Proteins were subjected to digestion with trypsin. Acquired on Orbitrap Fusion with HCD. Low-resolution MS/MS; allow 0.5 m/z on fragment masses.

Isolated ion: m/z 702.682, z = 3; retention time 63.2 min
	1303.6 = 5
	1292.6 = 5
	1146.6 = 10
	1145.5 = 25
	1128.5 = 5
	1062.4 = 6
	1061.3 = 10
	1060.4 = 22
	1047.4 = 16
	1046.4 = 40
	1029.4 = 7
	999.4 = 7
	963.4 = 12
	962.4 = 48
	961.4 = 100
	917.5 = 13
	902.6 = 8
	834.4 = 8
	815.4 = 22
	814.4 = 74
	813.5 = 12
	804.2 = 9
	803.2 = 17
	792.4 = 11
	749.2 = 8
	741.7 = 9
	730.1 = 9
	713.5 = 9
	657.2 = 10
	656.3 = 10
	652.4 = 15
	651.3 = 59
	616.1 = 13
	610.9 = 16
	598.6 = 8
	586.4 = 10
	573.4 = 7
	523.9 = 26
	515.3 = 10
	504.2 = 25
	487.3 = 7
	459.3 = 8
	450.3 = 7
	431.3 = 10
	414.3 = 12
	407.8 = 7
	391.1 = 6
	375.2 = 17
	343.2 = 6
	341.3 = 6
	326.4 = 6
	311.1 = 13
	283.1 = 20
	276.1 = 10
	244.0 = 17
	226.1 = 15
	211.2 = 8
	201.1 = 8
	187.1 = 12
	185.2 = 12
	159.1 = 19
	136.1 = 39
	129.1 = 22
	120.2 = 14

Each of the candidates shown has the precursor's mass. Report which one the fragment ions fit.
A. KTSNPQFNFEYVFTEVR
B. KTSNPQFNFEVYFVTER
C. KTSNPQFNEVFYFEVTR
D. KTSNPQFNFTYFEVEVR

C fits best. b and y ions matched: 12 for A, 14 for B, 21 for C and 8 for D.

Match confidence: very high, 99%
Labelled peaks:
- 120.2: F immonium
- 136.1: Y immonium
- 159.1: b3^2
- 276.1: y2
- 326.4: y5^2
- 375.2: y3
- 407.8: y6^2
- 431.3: b4
- 450.3: b8-18^2
- 459.3: b8^2
- 487.3: y4-17
- 504.2: y4
- 523.9: b9^2
- 573.4: b10^2
- 586.4: y9-18^2
- 651.3: y5
- 656.3: b6
- 814.4: y6
- 815.4: y6 13C
- 917.5: b8
- 961.4: y7
- 962.4: y7 13C
- 1029.4: b9-17
- 1046.4: b9
- 1047.4: b9 13C
- 1060.4: y8
- 1061.3: y8 13C
- 1128.5: b10-17
- 1145.5: b10
- 1146.6: b10 13C
- 1292.6: b11
- 1303.6: y10